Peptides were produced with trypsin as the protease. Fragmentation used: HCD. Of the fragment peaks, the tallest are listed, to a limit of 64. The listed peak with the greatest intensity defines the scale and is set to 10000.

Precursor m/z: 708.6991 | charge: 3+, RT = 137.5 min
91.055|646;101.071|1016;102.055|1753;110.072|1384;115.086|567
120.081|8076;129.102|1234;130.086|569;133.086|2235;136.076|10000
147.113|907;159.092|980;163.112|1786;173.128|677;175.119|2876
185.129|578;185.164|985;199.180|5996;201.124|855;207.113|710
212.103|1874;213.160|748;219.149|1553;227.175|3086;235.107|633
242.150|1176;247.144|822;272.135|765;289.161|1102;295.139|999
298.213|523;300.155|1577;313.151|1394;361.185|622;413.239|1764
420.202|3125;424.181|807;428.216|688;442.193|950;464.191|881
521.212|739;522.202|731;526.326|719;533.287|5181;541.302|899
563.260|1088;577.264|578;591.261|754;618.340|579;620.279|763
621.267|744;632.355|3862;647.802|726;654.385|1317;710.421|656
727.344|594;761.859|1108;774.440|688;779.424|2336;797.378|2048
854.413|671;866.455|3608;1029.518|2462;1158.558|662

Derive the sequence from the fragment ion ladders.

The precursor appears at m/z 708.6991 with charge 3+; its neutral mass is 2123.075 Da.

y series from the C-terminal end, starting value H2O + H+ (19.018):
y1 175.119: +156.101 = R
y2 289.161: +114.042 = N
y3 420.202: +131.041 = M
y4 533.287: +113.085 = L/I
y5 632.355: +99.068 = V
y6 779.424: +147.069 = F
y7 866.455: +87.031 = S
y8 1029.518: +163.063 = Y
y9 1158.558: +129.040 = E
From the final y ion to the whole peptide (MH+): 965.52 = a gap (residues unknown)

b ladder, starting at 1.007 for a proton, read from the N-terminus:
b2 227.175: +226.168 = a gap consistent with L/I + L/I
b3 298.213: +71.038 = A
b4 413.239: +115.026 = D
b5 526.326: +113.087 = L/I
b6 654.385: +128.059 = Q

Across the two ladders, b 654.385 to the complement of y 1158.558: 312.15 = a gap (residues unknown)

So far the sequence reads (226.168 Da)ADLQ(312.15 Da)EYSFVLMNR, with masses in place of the unread parts. Each L may be isoleucine.

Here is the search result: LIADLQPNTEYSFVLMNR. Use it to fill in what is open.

The gap of 226.168 is LI, calculated 226.168.
The gap of 312.15 is PNT, calculated 312.143.
Total: 2123.072 Da calculated, 2123.075 Da from the precursor.

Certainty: 99%
Ion assignments: 101.071 = Q immonium; 102.055 = E immonium; 120.081 = F immonium; 136.076 = Y immonium; 175.119 = y1; 185.129 = int. IA; 185.164 = int. VL-CO; 199.180 = a2; 207.113 = int. SF-CO; 212.103 = int. PN; 213.160 = int. VL; 219.149 = int. FV-CO; 227.175 = b2; 235.107 = int. SF; 242.150 = int. LQ; 247.144 = int. FV; 272.135 = y2-NH3; 289.161 = y2; 295.139 = int. PNT-H2O; 298.213 = b3; 300.155 = int. IAD; 313.151 = int. PNT; 413.239 = b4; 420.202 = y3; 428.216 = int. ADLQ; 442.193 = int. PNTE; 526.326 = b5; 533.287 = y4; 632.355 = y5; 654.385 = b6; 727.344 = y12-NH3(2+); 779.424 = y6; 866.455 = y7; 1029.518 = y8; 1158.558 = y9